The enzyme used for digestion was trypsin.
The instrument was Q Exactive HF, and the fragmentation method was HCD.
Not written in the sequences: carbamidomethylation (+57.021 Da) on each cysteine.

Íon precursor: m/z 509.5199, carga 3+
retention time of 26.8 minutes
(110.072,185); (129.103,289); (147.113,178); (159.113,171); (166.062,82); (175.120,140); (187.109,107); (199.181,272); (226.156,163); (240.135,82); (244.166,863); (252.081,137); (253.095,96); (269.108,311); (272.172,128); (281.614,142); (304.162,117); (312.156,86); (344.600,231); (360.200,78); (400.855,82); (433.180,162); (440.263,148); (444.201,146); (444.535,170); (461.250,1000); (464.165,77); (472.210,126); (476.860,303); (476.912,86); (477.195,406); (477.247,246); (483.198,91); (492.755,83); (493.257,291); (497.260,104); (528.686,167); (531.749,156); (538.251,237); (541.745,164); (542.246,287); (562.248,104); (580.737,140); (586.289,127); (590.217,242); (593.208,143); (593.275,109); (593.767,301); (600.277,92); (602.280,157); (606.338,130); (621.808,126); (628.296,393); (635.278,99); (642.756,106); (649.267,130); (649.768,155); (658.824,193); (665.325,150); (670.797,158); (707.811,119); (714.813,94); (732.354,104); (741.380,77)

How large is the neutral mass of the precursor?
1525.538 Da, i.e. (m/z − 1.00728) × 3.

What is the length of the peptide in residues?
12 amino acid residues.

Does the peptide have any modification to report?
Reportable modification: yes; phosphorylation on S4 and phosphorylation on S8.

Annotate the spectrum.
147.113 -> y1+ +K, 244.166 -> y2+ +P, 187.109 -> y3++ +E, 269.108 -> b2+ +MH, 344.600 -> b5++ +DS(+79.97)H, 129.103 -> y1-H2O+, 226.156 -> y2-H2O+, 628.296 -> y6-H3PO4+, 741.380 -> y7-H3PO4+, 580.737 -> y10-H3PO4++, 649.267 -> y11-H3PO4++, 590.217 -> b5-H3PO4+, 464.165 -> b8-H3PO4++, 528.686 -> b9-H3PO4++, 593.208 -> b10-H3PO4++, 476.860 -> parent-H3PO4+++, 110.072 -> H immonium, 477.195 -> parent-H3PO4+++ M+1, 649.768 -> y11-H3PO4++ M+1

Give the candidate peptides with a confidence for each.
MHDS(+79.97)HLGS(+79.97)EEPK
Reliability: confident, 99%

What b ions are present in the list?
b2 and b5.